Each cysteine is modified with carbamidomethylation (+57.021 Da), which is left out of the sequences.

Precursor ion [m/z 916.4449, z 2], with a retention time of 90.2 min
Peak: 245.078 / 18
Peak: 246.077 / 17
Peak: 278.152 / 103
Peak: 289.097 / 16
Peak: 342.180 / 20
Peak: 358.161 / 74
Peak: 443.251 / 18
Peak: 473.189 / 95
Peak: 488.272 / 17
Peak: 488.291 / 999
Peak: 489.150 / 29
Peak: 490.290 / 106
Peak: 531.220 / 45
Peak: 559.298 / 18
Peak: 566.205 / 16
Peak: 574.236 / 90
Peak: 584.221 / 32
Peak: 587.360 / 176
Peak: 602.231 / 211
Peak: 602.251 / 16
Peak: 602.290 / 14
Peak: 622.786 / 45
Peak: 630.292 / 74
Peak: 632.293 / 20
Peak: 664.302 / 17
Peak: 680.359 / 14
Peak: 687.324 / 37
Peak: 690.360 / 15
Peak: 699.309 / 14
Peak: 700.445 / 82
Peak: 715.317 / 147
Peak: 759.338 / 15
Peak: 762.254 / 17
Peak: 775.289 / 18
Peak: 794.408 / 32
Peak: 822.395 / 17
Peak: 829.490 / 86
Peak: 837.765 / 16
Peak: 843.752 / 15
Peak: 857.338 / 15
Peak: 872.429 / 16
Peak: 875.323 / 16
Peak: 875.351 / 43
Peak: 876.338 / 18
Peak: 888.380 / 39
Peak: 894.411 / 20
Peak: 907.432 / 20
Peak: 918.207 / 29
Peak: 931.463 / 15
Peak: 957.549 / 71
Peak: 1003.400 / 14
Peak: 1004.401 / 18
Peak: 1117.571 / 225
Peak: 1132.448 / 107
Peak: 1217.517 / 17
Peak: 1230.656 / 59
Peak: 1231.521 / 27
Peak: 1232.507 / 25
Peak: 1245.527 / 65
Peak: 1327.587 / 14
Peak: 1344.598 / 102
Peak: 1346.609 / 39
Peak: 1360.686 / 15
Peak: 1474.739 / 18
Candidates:
1. DEIDEICQELVPIMK (prob. 99%)
Chemical formula: C78H130N18O28S2
Calculated monoisotopic mass: 1830.8743 Da
Mass error: +0.5 ppm
Share of listed intensity explained: 78%
Order not shown by the fragments: D1-E2, P12-I13, M14-K15
Identified fragments: 488.291 [y(4)], 1117.571 [y(9)], 602.231 [b(5)], 587.360 [y(5)], 715.317 [b(6)], 1132.448 [b(9)], 278.152 [y(2)], 1344.598 [b(11)], 473.189 [b(4)], 574.236 [a(5)], 829.490 [y(7)], 700.445 [y(6)], 358.161 [b(3)], 957.549 [y(8)], 1245.527 [b(10)], 1230.656 [y(10)], 875.351 [b(7)], 687.324 [a(6)], 794.408 [y(13)++], 584.221 [b(5)-H2O], 907.432 [precursor-H2O++], 559.298 [y(9)++], 245.078 [b(2)], 1474.739 [y(12)], 1004.401 [b(8) iso1], 289.097 [internal-CQ], 857.338 [b(7)-H2O], 680.359 [y(11)++], 1327.587 [b(11)-NH3], 1003.400 [b(8)]

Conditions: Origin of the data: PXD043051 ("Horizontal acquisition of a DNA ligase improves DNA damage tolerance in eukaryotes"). Sample from Adineta vaga. The sample: material: whole animal soluble protein extract. Digestion enzyme: trypsin. Recorded on timsTOF Pro.